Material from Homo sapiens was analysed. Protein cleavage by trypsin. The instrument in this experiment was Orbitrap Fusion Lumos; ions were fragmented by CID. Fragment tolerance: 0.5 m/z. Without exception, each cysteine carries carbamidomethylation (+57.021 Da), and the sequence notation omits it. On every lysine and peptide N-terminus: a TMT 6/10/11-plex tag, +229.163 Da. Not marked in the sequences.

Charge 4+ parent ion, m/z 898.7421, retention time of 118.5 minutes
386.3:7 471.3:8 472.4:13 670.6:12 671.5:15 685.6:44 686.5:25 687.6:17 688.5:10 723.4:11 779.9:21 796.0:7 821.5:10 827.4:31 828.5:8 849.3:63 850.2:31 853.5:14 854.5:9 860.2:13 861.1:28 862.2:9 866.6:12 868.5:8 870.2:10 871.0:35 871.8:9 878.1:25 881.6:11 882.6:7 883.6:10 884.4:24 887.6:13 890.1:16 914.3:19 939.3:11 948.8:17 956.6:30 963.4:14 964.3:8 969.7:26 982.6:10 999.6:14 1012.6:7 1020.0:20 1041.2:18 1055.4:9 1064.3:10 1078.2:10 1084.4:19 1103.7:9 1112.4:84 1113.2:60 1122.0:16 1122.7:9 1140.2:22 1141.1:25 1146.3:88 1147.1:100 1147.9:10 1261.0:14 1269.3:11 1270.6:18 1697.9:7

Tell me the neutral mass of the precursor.
First m/z − 1.00728, then × 4: 3590.939 Da.

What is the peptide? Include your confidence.
  LETNPDIKPSNVEPMEKEFGLCK, 0.99

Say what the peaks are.
y15 2+ (1112.4), y10 2+ (849.3), b8 2+ (685.6), b17 3+ (871.0), y16 3+ (861.1), b12 2+ (884.4), y13 2+ or b21 3+ (1020.0), y21 3+ (1041.2), b13 2+ (948.8), y5 (853.5), y12 2+ or y19-H2O 3+ (963.4), b2 (472.4), y7 2+ or b4-NH3 (670.6), y6 (982.6), y5 iso1 (854.5), b7 (1012.6)

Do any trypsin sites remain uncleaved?
Uncut after K17; total 1.